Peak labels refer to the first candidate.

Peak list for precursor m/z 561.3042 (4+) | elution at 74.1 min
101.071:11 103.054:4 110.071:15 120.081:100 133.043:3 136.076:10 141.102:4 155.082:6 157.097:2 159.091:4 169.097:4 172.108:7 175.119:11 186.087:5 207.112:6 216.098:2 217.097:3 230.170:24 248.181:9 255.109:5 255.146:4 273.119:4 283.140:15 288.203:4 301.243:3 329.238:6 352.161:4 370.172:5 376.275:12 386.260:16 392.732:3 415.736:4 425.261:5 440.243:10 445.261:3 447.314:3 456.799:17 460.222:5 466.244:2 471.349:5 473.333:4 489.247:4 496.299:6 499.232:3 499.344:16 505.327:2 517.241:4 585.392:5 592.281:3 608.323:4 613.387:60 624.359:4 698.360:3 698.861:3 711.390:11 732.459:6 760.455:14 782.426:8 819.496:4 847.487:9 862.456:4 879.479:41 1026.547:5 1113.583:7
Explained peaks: 101.071 [imm Q], 110.071 [imm H], 120.081 [imm F], 141.102 [internal PA-CO], 155.082 [internal PG], 169.097 [internal PA], 175.119 [y_1], 186.087 [internal GQ], 216.098 [internal QS], 230.170 [whole tag], 255.109 [internal GQS-H2O], 273.119 [internal GQS], 283.140 [internal PGQ], 288.203 [y_2], 301.243 [a_1], 329.238 [b_1], 370.172 [internal SPGQ], 386.260 [b_2], 425.261 [y_3], 440.243 [y_8++], 460.222 [internal QSFP], 471.349 [a_3], 496.299 [y_4], 499.344 [b_3], 517.241 [internal PGQSF], 585.392 [a_4], 592.281 [internal PASQAH], 613.387 [b_4], 624.359 [y_5], 698.360 [y_13++], 698.861 [y_13++ iso1], 711.390 [y_6], 732.459 [a_5], 760.455 [b_5], 782.426 [y_7], 819.496 [a_6], 847.487 [b_6], 862.456 [y_8-NH3], 879.479 [y_8], 1026.547 [y_9], 1113.583 [y_10]
Plausible peptides:
  (tmt)-VGLNFSPGQSFPASQAHLR, 99%
Molecular formula: C98[13C]4H157N28[15N]O28; Calculated monoisotopic mass: 2241.1857 Da; Share of listed intensity explained: 81%; Bond coverage: 16 of 18; Residues the ladder does not order: P7-Q9

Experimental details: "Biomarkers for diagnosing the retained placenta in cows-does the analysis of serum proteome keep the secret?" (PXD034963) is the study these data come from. Species of origin: Bos taurus. Sample conditions: material: serum; time: 12-24 h after calving; mixed groups: retained placenta and physiologic puerperium samples plus pooled internal standard. The peptides come from proteins digested with trypsin. MS/MS acquired on Q Exactive.